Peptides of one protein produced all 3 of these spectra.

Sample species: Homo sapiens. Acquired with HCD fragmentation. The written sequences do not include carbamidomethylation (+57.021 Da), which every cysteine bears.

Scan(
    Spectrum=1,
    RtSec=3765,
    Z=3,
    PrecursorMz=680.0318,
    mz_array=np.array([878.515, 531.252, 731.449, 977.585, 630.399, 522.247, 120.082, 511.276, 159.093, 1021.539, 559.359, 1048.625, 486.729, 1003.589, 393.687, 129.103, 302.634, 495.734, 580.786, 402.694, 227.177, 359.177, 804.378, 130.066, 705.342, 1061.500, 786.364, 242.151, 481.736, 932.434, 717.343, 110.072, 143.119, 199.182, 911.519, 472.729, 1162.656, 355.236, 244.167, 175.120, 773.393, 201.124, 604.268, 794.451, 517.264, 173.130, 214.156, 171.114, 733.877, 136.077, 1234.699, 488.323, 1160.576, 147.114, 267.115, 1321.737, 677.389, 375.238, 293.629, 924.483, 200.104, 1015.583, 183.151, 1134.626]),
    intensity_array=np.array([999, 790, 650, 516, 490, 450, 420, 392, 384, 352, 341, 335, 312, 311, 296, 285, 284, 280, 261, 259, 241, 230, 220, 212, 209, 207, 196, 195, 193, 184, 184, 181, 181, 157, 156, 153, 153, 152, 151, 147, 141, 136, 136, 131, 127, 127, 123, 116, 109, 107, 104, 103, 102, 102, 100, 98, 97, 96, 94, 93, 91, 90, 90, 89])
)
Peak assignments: 175.120 is y(1), 375.238 is y(3), 488.323 is y(4), 559.359 is y(5), 630.399 is y(6), 731.449 is y(7), 878.515 is y(8), 977.585 is y(9), 1048.625 is y(10), 1234.699 is y(11), 1321.737 is y(12), 267.115 is b(6)++, 604.268 is b(7), 302.634 is b(7)++, 717.343 is b(8), 359.177 is b(8)++, 804.378 is b(9), 402.694 is b(9)++, 495.734 is b(10)++, 1061.500 is b(11), 531.252 is b(11)++, 1160.576 is b(12), 580.786 is b(12)++, 293.629 is b(7)-H2O++, 786.364 is b(9)-H2O, 393.687 is b(9)-H2O++, 486.729 is b(10)-H2O++, 522.247 is b(11)-H2O++, 143.119 is internal AV-CO, 171.114 is internal AV, 173.130 is internal LS-CO, 199.182 is internal II-CO, 201.124 is internal LS, 227.177 is internal II, 110.072 is immonium H, 120.082 is immonium F, 159.093 is immonium W
Best hit: HGGGHSALSWAVFTAAIISR
Confidence: very strong

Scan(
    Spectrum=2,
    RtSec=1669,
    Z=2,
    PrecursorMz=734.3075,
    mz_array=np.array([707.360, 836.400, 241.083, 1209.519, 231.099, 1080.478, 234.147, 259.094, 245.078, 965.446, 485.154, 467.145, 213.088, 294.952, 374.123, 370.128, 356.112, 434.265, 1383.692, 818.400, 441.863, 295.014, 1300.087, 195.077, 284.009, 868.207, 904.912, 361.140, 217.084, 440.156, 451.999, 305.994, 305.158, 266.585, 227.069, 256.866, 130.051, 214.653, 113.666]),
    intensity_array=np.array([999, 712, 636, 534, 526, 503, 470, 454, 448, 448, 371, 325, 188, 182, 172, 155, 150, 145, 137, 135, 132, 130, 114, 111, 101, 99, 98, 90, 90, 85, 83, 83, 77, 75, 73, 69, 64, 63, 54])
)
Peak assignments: 234.147 is y(2), 434.265 is y(4), 707.360 is y(7), 836.400 is y(8), 965.446 is y(9), 1080.478 is y(10), 1209.519 is y(11), 259.094 is b(2), 818.400 is y(8)-H2O, 241.083 is b(2)-H2O, 370.128 is b(3)-H2O, 485.154 is b(4)-H2O, 231.099 is a(2), 217.084 is internal SE, 227.069 is internal ED-H2O, 245.078 is internal ED, 356.112 is internal EED-H2O, 361.140 is internal GSES, 374.123 is internal EED
Best hit: EEEDEEGSESISK
Confidence: very strong

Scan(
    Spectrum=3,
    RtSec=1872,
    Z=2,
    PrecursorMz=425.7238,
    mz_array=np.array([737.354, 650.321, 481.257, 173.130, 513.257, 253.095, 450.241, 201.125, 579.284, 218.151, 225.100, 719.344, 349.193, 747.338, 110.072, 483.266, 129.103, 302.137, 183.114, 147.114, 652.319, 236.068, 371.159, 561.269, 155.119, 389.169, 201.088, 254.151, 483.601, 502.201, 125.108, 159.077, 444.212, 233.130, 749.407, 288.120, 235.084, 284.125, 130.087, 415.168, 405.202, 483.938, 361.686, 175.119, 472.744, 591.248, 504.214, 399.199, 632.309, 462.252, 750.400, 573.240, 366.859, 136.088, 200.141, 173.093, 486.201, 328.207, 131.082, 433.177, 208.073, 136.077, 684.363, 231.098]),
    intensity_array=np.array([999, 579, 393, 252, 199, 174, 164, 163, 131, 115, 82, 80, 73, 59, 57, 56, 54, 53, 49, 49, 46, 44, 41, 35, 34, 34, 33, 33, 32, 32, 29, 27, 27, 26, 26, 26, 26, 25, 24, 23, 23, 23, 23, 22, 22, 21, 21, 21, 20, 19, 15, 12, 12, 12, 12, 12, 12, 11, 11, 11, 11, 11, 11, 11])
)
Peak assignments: 147.114 is y(1), 218.151 is y(2), 349.193 is y(3), 450.241 is y(4), 579.284 is y(5), 650.321 is y(6), 737.354 is y(7), 201.125 is b(2), 129.103 is y(1)-H2O, 130.087 is y(1)-NH3, 200.141 is y(2)-H2O, 561.269 is y(5)-H2O, 632.309 is y(6)-H2O, 719.344 is y(7)-H2O, 183.114 is b(2)-H2O, 254.151 is b(3)-H2O, 173.130 is a(2), 131.082 is internal SA-CO, 159.077 is internal SA, 173.093 is internal AE-CO, 201.088 is internal AE, 231.098 is internal ET, 284.125 is internal AET-H2O, 288.120 is internal SAE, 302.137 is internal AET, 389.169 is internal SAET, 433.177 is internal AETM
Best hit: LSAETMAK
Confidence: very strong

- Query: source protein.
  Protein phosphatase methylesterase 1 (PPME1, Q9Y570).

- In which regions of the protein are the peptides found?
  HGGGHSALSWAVFTAAIISR (83-102), LSAETMAK (126-133), EEEDEEGSESISK (258-270).

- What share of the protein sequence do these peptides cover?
  41 of 386 residues (11%).